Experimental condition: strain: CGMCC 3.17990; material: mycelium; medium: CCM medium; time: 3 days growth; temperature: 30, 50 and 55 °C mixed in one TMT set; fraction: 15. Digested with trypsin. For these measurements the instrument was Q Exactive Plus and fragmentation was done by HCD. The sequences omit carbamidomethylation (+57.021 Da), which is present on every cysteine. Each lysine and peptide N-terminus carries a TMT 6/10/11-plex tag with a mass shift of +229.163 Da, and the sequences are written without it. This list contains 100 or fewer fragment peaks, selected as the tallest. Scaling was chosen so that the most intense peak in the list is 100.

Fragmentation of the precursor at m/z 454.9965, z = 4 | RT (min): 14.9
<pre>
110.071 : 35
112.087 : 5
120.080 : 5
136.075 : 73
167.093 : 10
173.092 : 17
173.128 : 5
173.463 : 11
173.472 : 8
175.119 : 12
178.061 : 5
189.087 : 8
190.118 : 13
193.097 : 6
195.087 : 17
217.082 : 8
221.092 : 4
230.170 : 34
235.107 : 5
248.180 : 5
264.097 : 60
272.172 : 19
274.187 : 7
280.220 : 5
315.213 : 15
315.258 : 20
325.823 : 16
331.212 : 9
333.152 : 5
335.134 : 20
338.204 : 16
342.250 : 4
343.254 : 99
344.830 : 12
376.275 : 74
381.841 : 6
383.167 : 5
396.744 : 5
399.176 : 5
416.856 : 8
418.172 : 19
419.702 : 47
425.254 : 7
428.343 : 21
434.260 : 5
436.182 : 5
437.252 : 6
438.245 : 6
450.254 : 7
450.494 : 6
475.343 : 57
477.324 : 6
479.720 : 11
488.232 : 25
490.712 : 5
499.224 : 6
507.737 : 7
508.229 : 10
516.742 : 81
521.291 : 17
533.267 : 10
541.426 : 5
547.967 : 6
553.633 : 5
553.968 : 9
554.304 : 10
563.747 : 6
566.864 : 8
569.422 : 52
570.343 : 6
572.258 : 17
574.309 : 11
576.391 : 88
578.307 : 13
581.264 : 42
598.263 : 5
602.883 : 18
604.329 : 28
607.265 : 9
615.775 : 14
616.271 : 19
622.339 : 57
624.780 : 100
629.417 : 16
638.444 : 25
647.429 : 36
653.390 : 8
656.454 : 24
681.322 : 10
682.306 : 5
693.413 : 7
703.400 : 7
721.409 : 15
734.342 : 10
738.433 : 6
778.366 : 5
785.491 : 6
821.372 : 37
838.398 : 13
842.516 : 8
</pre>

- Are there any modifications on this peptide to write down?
  No modifications to list.

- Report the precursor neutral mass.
  Neutral mass = 4 × (m/z − 1.00728) = 1815.957 Da.

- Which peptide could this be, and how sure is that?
  LLLSEGHSCYRPR - 99%

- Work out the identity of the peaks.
  H immonium	110.07
R-NH3 immonium	112.09
Y immonium	136.08
int GH-CO	167.09
y1	175.12
int SE-CO	189.09
int GH	195.09
int SE	217.08
whole tag	230.17
y2	272.17
a1	315.26
y7+++	325.82
b1	343.25
y8+++	344.83
y10+++	416.86
y6++	419.70
a2	428.34
parent-H2O++++	450.49
y7-NH3++	479.72
y7++	488.23
y8-H2O++	507.74
y8-NH3++	508.23
y8++	516.74
a3	541.43
b3	569.42
y9-H2O++	572.26
y4-NH3	574.31
y9++	581.26
y10-H2O++	615.78
y10-NH3++	616.27
y10++	624.78
b4-H2O	638.44
b4	656.45
y11++	681.32
y5-NH3	734.34
b5	785.49
y6-NH3	821.37
y6	838.40
b6	842.52

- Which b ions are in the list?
  b1, b3, b4, b5 and b6.

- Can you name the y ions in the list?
  y1, y2, y6, y7, y8, y9, y10 and y11.